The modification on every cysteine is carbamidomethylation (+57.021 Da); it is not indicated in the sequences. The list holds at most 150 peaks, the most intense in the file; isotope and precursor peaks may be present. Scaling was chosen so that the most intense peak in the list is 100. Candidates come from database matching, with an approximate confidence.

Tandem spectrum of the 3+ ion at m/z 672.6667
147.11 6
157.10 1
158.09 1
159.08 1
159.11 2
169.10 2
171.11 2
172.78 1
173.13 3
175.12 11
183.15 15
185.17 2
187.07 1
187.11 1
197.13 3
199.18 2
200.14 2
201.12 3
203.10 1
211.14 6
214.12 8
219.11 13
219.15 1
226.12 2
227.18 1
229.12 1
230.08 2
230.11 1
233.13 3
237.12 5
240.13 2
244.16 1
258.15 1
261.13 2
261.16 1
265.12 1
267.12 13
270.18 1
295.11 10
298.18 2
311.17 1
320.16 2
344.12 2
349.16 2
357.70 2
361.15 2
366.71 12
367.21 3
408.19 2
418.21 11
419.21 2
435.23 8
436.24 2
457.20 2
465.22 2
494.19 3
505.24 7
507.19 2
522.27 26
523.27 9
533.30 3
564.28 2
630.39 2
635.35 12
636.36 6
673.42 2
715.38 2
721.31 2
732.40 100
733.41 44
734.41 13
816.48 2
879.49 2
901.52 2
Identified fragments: 175.12 y1 +R, 435.23 y3 +PY, 522.27 y4 +S, 635.35 y5 +L, 732.40 y6 +P, 366.71 y6^2+, 295.11 b2 +YM, 408.19 b3 +I, 465.22 b4 +G, 564.28 b5 +V, 158.09 y1-NH3, 418.21 y3-NH3, 505.24 y4-NH3, 715.38 y6-NH3, 357.70 y6-H2O^2+, 267.12 a2, 157.10 int. GV, 171.11 int. IG, 173.13 int. VT-CO, 183.15 int. IP-CO, 201.12 int. VT, 211.14 int. IP, 230.08 int. DN, 233.13 int. PY-CO, 237.12 int. TY-CO, 261.13 int. PY, 265.12 int. TY, 270.18 int. IGV, 298.18 int. PLS, 344.12 int. GGDN, 367.21 y6^2+ M+1, 419.21 y3-NH3 M+1, 436.24 y3 M+1, 523.27 y4 M+1, 636.36 y5 M+1, 733.41 y6 M+1, 734.41 y6 M+2
Suggested sequence: YMIGVTYGGDNIPLSPYR
Confidence in the match: 0.99
Formula: C92H138N22O27S
Mass error: -2.0 ppm
Share of listed intensity explained: 80%
Backbone bonds with an ion: 9 of 17
Source protein: Filamin-B (Flnb, Q80X90)
Position in protein: 1588-1605
Taxon: Mus musculus
Precursor neutral mass: 2014.978 Da
Residues the ladder does not order: Y1-M2, T6-I12, P16-Y17

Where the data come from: Sample source (organism): Mus musculus. Experimental condition: strain: GAN-KP gastric cancer cells; material: extracellular vesicles from conditioned medium. Enzymatic digestion was performed using trypsin. The mass spectrometer was Q Exactive.